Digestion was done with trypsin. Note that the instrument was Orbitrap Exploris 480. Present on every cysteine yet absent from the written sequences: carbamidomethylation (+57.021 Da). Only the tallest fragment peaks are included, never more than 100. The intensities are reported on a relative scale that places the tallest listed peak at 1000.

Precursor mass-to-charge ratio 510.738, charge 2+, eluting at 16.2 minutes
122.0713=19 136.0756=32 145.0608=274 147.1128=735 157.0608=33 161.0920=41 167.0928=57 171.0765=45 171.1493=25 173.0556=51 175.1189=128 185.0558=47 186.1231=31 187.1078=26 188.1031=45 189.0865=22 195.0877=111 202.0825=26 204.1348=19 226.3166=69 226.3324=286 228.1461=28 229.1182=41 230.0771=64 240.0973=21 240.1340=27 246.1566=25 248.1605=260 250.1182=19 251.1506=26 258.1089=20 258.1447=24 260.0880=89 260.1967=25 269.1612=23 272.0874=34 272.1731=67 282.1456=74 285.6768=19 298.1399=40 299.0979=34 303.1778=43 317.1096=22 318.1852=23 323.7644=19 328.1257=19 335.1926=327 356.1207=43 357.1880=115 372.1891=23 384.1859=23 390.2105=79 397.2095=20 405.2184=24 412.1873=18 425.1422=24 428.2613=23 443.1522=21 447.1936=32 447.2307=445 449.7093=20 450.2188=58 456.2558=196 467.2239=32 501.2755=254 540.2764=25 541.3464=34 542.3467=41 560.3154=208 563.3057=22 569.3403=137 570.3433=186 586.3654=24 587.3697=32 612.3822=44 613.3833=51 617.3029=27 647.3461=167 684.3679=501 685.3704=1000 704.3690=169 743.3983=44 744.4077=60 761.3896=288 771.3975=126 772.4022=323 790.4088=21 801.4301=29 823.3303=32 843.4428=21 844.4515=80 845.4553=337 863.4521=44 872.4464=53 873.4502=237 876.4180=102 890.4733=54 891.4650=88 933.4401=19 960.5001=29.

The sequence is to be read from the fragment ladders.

For the precursor at m/z 510.738 in charge state 2+, the neutral mass is 1019.461 Da.

The y ladder begins at 19.018 (water plus a proton) and is read from the C-terminus:
y1 175.1189: +156.1011 = R
y2 246.1566: +71.0377 = A
y3 303.1778: +57.0212 = G
y4 390.2105: +87.0327 = S
y5 447.2307: +57.0202 = G
y6 560.3154: +113.0847 = L/I
y7 647.3461: +87.0307 = S
y8 704.3690: +57.0229 = G
y9 761.3896: +57.0206 = G
y10 876.4180: +115.0284 = D
y11 933.4401: +57.0221 = G
Mass difference, last y ion to MH+: 87.03 = S

The b-ion series, read from the N-terminus, with a start of 1.007 (one proton):
b2 145.0608: +144.0535 = a gap consistent with G + S
b3 260.0880: +115.0272 = D
b4 317.1096: +57.0216 = G

The match is SGDGGSLGSGAR (calculated mass 1019.463 Da). The ladders do not distinguish L from I.

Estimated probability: 0.99
Explained peaks:
145.0608 → b2
175.1189 → y1
202.0825 → int(GGS)
230.0771 → int(GDG)
240.1340 → int(GSL-H2O)
246.1566 → y2
258.1447 → int(GSL)
260.0880 → b3
299.0979 → b4-H2O
303.1778 → y3
317.1096 → b4
356.1207 → b5-H2O
390.2105 → y4
443.1522 → b6-H2O
447.2307 → y5
467.2239 → y11++
560.3154 → y6
647.3461 → y7
704.3690 → y8
761.3896 → y9
876.4180 → y10
933.4401 → y11
Probably mixed in: RAEVLDSTK (2+), giving y1 147.1128, b2 228.1461, y2 248.1605, y3 335.1926, b3 357.1880, y4 450.2188, b4 456.2558, y5 563.3057, b5 569.3403, b6 684.3679, b7 771.3975, b8 872.4464